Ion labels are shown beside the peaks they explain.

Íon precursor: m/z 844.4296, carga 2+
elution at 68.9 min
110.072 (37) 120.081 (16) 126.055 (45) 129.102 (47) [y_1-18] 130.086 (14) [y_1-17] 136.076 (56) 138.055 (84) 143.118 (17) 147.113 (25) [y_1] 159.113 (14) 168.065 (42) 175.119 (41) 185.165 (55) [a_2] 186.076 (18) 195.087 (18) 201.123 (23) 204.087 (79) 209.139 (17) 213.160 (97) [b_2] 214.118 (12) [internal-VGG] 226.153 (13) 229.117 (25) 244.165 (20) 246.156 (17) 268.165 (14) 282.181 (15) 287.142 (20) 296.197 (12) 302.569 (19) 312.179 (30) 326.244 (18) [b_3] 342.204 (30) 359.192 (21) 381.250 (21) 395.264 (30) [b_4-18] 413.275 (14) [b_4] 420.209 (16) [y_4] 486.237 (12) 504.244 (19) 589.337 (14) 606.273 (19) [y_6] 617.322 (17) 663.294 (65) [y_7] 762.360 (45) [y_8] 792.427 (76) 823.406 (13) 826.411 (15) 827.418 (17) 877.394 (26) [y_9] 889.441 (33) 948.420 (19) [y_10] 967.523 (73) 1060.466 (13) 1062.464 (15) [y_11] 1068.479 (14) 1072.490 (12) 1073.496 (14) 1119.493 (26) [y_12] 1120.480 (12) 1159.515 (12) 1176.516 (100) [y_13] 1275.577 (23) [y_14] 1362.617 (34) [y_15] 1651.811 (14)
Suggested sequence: VLLSVGGNADVGGEGSEK, probability 99%
Modified residues: none
Error: +1.3 ppm
Intensity explained: 38%
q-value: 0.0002
Source protein: GH18 domain-containing protein (GEV33_010561, A0A8J6HD61)
Position in protein: 548-565
Residues whose order the peaks leave open: V1-L2, G13-E14, G15-E17

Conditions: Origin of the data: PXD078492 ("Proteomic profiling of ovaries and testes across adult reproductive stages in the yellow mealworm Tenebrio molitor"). Sample species: Tenebrio molitor. Protease: trypsin. MS2 spectra: HCD, acquired on Q Exactive HF.